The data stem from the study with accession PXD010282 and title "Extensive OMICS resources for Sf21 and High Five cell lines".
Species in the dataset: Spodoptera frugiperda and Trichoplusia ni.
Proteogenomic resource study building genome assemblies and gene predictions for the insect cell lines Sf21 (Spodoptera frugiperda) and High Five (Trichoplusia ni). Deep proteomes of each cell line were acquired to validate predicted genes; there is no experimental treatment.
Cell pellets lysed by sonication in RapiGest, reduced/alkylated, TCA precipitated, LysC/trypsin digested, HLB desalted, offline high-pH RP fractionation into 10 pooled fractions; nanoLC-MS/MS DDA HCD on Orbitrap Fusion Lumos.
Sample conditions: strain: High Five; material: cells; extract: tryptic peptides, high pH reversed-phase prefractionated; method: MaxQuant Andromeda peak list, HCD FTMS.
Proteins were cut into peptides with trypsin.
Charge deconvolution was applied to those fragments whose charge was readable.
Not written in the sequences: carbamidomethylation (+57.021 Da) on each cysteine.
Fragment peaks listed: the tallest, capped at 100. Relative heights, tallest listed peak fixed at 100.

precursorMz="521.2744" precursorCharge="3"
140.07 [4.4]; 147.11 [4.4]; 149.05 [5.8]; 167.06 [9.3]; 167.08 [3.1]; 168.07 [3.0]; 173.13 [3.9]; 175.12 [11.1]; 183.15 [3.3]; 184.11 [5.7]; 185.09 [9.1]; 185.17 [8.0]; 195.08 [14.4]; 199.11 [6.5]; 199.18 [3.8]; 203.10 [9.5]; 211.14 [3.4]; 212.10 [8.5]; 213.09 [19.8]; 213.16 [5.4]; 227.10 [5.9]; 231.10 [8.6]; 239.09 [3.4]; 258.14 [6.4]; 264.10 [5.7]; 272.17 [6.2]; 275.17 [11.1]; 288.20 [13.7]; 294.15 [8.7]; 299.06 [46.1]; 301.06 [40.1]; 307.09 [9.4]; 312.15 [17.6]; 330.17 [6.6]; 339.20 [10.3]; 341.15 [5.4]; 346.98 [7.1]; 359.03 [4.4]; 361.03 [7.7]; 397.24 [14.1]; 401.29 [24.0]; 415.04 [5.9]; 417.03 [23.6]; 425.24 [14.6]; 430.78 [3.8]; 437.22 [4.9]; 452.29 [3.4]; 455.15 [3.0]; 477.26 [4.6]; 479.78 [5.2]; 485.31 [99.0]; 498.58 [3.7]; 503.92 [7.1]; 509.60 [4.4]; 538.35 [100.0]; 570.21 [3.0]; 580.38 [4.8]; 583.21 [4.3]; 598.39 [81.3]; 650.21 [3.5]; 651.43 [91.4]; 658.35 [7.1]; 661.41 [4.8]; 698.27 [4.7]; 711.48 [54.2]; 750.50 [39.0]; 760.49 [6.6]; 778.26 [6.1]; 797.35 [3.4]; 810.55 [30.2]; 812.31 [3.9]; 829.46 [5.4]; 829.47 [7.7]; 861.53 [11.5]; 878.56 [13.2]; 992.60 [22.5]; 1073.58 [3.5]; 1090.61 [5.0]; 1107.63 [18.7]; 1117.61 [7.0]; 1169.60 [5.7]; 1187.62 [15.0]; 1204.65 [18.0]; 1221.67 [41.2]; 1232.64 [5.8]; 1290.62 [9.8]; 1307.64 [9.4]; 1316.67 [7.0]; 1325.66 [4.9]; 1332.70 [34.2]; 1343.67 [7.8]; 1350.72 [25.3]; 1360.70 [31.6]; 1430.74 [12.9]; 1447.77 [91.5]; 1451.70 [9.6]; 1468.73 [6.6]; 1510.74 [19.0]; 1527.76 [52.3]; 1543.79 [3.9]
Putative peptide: NPENDNQVLHILR [99%]
PTMs: none
Error: +0.3 ppm
Explained intensity: 39%
Organism: Trichoplusia ni
Neutral mass: 1560.801 Da
Order taken from the database: none
Annotation:
y1 175.12
y2 288.20
y3 401.29
y4 538.35
y5 651.43
y6 750.50
y7 878.56
y8 992.60
y9 1107.63
y10 1221.67
y11 1350.72
y12 1447.77
b2 212.10
b5 570.21
b7 812.31
y7-NH3 861.53
y9-NH3 1090.61
y10-NH3 1204.65
y11-H2O 1332.70
y12-NH3 1430.74
b2-NH3 195.08
a2 184.11